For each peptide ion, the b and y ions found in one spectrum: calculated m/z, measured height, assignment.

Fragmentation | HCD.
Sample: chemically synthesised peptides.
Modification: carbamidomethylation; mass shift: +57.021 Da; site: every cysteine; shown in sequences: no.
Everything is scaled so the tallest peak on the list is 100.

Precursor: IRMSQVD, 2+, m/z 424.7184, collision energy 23
134.045 <22> [y1] 233.113 <12> [y2] 244.636 <1> [b4^2+] 270.192 <3> [b2] 308.665 <10> [b5^2+] 358.200 <2> [b6^2+]
361.172 <1> [y3] 401.233 <2> [b3] 488.265 <6> [b4] 579.244 <1> [y5] 616.324 <100> [b5] 715.392 <18> [b6]
735.345 <1> [y6]

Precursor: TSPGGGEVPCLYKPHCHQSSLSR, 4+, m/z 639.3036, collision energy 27
175.119 <4> [y1] 189.087 <29> [b2] 407.712 <5> [y7^2+] 487.727 <7> [y8^2+] 549.299 <13> [y5] 556.257 <5> [y9^2+]
604.783 <25> [y10^2+] 623.966 <68> [y15^3+] 656.989 <7> [y16^3+] 668.831 <7> [y11^2+] 719.011 <6> [y18^3+] 738.018 <24> [y19^3+]
750.362 <23> [y12^2+] 757.025 <79> [y20^3+] 789.376 <100> [y21^3+] 806.904 <15> [y13^2+] 886.920 <7> [y14^2+] 935.446 <90> [y15^2+]
1135.034 <6> [y20^2+]

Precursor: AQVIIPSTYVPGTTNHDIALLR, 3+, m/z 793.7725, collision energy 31
175.119 <5> [y1] 200.103 <63> [b2] 288.203 <2> [y2] 299.171 <80> [b3] 401.287 <1> [y3] 412.255 <50> [b4]
472.324 <3> [y4] 525.340 <9> [b5] 577.320 <1> [y10^2+] 585.408 <6> [y5] 605.831 <1> [y11^2+] 654.357 <39> [y12^2+]
700.435 <2> [y6] 703.891 <7> [y13^2+] 785.423 <4> [y14^2+] 835.947 <3> [y15^2+] 837.494 <2> [y7] 879.463 <3> [y16^2+]
927.989 <39> [y17^2+] 951.537 <3> [y8] 984.531 <9> [y18^2+] 1041.073 <3> [y19^2+] 1052.585 <3> [y9] 1153.632 <2> [y10]
1210.654 <4> [y11] 1307.707 <100> [y12] 1406.775 <6> [y13] 1569.838 <2> [y14]

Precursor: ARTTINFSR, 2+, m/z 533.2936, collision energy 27
175.119 <100> [y1] 228.146 <27> [b2] 523.262 <39> [y4] 636.346 <28> [y5] 657.368 <23> [b6] 737.394 <24> [y6]
804.436 <37> [b7] 838.442 <94> [y7] 891.468 <48> [b8]

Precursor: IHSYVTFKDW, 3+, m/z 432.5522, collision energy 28
205.097 <9> [y1] 251.150 <100> [b2] 298.147 <6> [y4^2+] 320.124 <21> [y2] 338.182 <60> [b3] 348.671 <11> [y5^2+]
351.184 <7> [b6^2+] 398.205 <15> [y6^2+] 448.219 <73> [y3] 501.246 <66> [b4] 546.280 <5> [b9^2+] 595.287 <65> [y4]
600.314 <37> [b5] 696.335 <50> [y5] 701.362 <3> [b6]

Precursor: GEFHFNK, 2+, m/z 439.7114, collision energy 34
147.113 <100> [y1] 187.071 <37> [b2] 261.156 <30> [y2] 273.145 <24> [y4^2+] 334.140 <4> [b3] 346.679 <36> [y5^2+]
408.224 <67> [y3] 411.201 <4> [y6^2+] 471.199 <22> [b4] 545.283 <47> [y4] 618.267 <16> [b5] 692.352 <31> [y5]

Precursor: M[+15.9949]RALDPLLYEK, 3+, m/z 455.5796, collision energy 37
147.113 <29> [y1] 152.576 <1> [b2^2+] 188.094 <3> [b3^2+] 276.155 <34> [y2] 302.150 <8> [b5^2+] 304.144 <9> [b2]
350.676 <2> [b6^2+] 375.181 <18> [b3] 381.723 <7> [y6^2+] 439.219 <45> [y3] 488.265 <18> [b4] 531.297 <3> [y9^2+]
552.303 <47> [y4] 603.292 <100> [b5] 665.387 <17> [y5] 700.345 <17> [b6] 762.440 <10> [y6] 813.429 <6> [b7]

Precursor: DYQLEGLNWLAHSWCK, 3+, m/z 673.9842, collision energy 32
147.113 <47> [y1] 279.098 <80> [b2] 307.143 <52> [y2] 359.160 <6> [y5^2+] 394.679 <10> [y6^2+] 407.156 <79> [b3]
493.223 <29> [y3] 520.240 <14> [b4] 544.261 <18> [y8^2+] 580.255 <59> [y4] 601.282 <40> [y9^2+] 657.824 <17> [y10^2+]
686.335 <88> [y11^2+] 717.314 <66> [y5] 750.856 <65> [y12^2+] 788.351 <100> [y6] 807.398 <83> [y13^2+] 871.428 <7> [y14^2+]
901.435 <62> [y7] 1087.514 <48> [y8] 1201.557 <34> [y9] 1371.663 <13> [y11] 1500.705 <5> [y12]

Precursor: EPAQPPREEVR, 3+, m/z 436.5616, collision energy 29
175.119 <5> [y1] 274.187 <12> [y2] 344.690 <2> [y5^2+] 393.217 <8> [y6^2+] 403.230 <1> [y3] 441.743 <100> [y7^2+]
505.773 <8> [y8^2+] 532.273 <1> [y4] 541.291 <26> [y9^2+] 589.817 <2> [y10^2+]

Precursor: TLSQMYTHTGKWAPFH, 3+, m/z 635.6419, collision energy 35
156.077 <100> [y1] 215.139 <32> [b2] 302.171 <3> [b3] 303.145 <15> [y2] 400.198 <54> [y3] 471.235 <15> [y4]
472.243 <4> [y8^2+] 540.772 <5> [y9^2+] 591.296 <4> [y10^2+] 657.314 <7> [y5] 672.828 <4> [y11^2+] 738.348 <5> [y12^2+]
802.377 <1> [y13^2+] 842.431 <9> [y7] 845.893 <7> [y14^2+] 943.478 <13> [y8] 1080.537 <8> [y9] 1181.585 <6> [y10]
1344.648 <2> [y11] 1475.689 <1> [y12]

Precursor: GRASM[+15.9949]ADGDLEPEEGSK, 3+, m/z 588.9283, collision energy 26
147.113 <1> [y1] 214.130 <1> [b2] 234.145 <1> [y2] 260.121 <1> [b5^2+] 285.167 <1> [b3] 291.166 <4> [y3]
295.639 <2> [b6^2+] 323.656 <31> [y6^2+] 353.153 <6> [b7^2+] 372.199 <1> [b4] 381.664 <1> [b8^2+] 388.177 <1> [y7^2+]
420.209 <5> [y4] 439.177 <15> [b9^2+] 444.719 <2> [y8^2+] 495.719 <11> [b10^2+] 502.233 <1> [y9^2+] 519.234 <9> [b5]
549.251 <3> [y5] 560.240 <8> [b11^2+] 590.271 <6> [b6] 646.304 <100> [y6] 673.288 <1> [b13^2+] 705.298 <8> [b7]
762.320 <4> [b8] 775.347 <24> [y7] 877.347 <38> [b9] 888.431 <9> [y8] 990.431 <12> [b10] 1003.458 <2> [y9]
1060.479 <6> [y10] 1119.474 <9> [b11] 1175.506 <1> [y11]